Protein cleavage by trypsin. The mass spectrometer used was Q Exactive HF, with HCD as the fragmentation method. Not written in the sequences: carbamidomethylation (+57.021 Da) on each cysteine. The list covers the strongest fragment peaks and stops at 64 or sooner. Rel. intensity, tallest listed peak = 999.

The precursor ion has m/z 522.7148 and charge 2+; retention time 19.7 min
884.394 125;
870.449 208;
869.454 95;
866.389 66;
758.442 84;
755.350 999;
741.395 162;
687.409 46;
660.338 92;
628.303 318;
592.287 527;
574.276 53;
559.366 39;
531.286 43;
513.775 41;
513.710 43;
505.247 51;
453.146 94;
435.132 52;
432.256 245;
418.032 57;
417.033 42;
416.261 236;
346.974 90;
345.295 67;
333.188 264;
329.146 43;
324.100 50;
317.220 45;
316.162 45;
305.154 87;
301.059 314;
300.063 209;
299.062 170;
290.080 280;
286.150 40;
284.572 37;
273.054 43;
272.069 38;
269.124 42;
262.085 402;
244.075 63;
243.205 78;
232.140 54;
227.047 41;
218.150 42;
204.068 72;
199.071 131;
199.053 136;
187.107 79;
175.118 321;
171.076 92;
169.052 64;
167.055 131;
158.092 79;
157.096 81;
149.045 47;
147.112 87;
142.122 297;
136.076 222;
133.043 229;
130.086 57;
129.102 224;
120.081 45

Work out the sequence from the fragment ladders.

Given a precursor m/z of 522.7148 and a charge of 2+, the neutral mass equals 1043.415 Da.

Take water plus a proton (19.018) as the start and read the y series from the C-terminus:
y1 175.118: +156.100 = R
y2 232.140: +57.022 = G
y3 333.188: +101.048 = T
y4 432.256: +99.068 = V
y5 592.287: +160.031 = C(+57.02)
y6 755.350: +163.063 = Y
y7 884.394: +129.044 = E
What remains between the final y ion and the whole peptide (MH+)? 160.03 = C(+57.02)

b ions: N-terminus first, starting mass one proton (1.007):
b2 290.080: +289.073 = possibly C(+57.02) + E (order not shown)
b3 453.146: +163.066 = Y

Peptide: CEYCVTGR | calculated mass: 1043.416 Da.

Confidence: high
Fragment annotation: y(6) 755.35, y(5) 592.29, a(2) 262.09, y(1) 175.12, b(2) 290.08, y(3) 333.19, y(4) 432.26, a(1) 133.04, immonium Y 136.08, y(7) 884.39, b(3) 453.15, y(1)-17 158.09, y(7)-18 866.39, y(2) 232.14, y(5)-18 574.28, b(3)-18 435.13, internal-YC 324.10, y(3)-17 316.16, prec-18^2 513.71, b(2)-18 272.07